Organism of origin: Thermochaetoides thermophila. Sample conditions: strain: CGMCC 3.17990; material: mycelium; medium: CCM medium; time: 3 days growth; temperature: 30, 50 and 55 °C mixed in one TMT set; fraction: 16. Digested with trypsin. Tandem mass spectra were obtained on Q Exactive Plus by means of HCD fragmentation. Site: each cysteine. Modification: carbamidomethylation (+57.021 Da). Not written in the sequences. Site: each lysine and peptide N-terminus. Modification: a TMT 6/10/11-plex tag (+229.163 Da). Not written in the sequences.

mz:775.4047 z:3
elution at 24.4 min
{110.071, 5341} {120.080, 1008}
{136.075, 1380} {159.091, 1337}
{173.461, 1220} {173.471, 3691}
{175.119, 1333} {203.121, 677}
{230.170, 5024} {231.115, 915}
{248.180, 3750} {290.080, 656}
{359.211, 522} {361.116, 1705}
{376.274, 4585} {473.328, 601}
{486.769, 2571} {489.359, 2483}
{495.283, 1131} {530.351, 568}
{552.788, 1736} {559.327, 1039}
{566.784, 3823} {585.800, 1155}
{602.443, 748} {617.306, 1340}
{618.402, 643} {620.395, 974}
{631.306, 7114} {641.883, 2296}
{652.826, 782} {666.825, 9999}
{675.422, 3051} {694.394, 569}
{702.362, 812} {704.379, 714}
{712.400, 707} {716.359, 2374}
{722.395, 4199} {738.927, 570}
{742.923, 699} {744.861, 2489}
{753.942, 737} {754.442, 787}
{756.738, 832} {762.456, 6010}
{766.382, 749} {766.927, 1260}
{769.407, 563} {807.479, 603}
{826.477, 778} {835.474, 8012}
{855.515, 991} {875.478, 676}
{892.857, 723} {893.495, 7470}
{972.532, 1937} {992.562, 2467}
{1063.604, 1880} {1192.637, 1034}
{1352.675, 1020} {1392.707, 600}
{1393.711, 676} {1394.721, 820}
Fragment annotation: 110.07: imm. H; 136.08: imm. Y; 203.12: int(VM-CO); 230.17: cleaved tag; 231.12: int(VM); 290.08: int(CE); 359.21: b1; 361.12: int(CEA); 376.27: y1; 486.77: b6++; 489.36: y2; 559.33: b3; 566.78: b7++; 618.40: y3; 631.31: b8++; 666.83: b9++; 675.42: y4; 694.39: a4; 704.38: b4-H2O; 716.36: b10++; 722.40: b4; 762.46: y5; 769.41: parent-H2O+++; 807.48: a5; 835.47: b5; 875.48: y6-H2O; 893.50: y6; 972.53: b6; 992.56: y7; 1063.60: y8; 1192.64: y9; 1352.68: y10
Suggested sequence: EISYLHCEAVMSGELK
Match confidence: confident
Alternatives: none in contention
Mods: only the fixed ones
Formula: C96[13C]8H168N22[15N]2O31S2
Calculated monoisotopic mass: 2323.1958 Da
Explained intensity: 71%
Backbone bonds with an ion: 14 of 15
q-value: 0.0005
From protein: glutamine--fructose-6-phosphate transaminase (isomerizing) (CTHT_0003740, G0RZP9)
Residues: 632-647
Taxon: Chaetomium thermophilum